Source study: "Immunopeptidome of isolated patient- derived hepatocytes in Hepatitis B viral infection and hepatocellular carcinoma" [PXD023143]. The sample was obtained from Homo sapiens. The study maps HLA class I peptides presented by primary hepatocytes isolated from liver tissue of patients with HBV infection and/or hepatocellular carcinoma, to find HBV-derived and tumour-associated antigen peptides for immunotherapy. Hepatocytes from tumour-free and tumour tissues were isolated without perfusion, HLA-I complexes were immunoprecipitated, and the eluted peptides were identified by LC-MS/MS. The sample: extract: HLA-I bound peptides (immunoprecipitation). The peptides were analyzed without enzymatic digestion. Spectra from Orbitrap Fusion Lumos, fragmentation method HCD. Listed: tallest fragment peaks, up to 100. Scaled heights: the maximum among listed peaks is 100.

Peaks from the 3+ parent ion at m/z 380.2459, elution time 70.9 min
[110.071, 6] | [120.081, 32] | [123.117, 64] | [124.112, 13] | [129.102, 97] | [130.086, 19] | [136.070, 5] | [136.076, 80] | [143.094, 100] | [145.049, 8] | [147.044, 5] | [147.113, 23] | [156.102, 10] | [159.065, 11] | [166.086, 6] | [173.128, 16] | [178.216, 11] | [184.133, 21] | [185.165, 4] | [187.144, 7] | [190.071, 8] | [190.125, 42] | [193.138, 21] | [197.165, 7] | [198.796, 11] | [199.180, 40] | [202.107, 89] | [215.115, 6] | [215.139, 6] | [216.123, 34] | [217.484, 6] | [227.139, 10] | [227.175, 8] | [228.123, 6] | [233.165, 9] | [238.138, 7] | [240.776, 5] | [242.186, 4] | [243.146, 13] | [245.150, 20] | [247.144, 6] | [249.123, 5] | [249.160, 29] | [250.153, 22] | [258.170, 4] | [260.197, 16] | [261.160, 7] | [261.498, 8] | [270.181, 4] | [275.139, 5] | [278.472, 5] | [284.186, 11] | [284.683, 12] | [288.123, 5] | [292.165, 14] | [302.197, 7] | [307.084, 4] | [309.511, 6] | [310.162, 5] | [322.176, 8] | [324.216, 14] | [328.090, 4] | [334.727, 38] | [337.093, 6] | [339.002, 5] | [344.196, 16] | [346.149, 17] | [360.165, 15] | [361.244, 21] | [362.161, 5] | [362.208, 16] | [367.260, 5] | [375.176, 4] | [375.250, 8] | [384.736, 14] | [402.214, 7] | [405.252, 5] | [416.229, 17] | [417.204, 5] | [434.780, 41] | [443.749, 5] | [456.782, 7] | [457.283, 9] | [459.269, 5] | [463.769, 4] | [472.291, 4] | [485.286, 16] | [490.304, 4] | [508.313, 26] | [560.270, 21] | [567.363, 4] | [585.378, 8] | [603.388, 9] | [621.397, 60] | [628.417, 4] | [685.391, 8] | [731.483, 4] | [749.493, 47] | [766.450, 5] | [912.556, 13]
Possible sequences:
1. LLYKLFTLK 0.99
Modifications: none | Formula: C58H95N11O12 | Calculated mass: 1137.7162 Da | Mass error: -0.3 ppm | Bond coverage: 7 of 8 | Taxon: Homo sapiens | Observed mass: 1137.716 Da
Fragment assignments:
120.081	imm. F
129.102	y1-18
130.086	y1-17
136.076	imm. Y
147.113	y1
199.180	a2
227.175	b2
242.186	y2-18
260.197	y2
302.197	y5-18^2
344.196	int LFT-18
361.244	y3
362.208	int LFT
375.250	y6^2
405.252	int LYK
456.782	y7^2
490.304	y4-18
508.313	y4
603.388	y5-18
621.397	y5
731.483	y6-18
749.493	y6
912.556	y7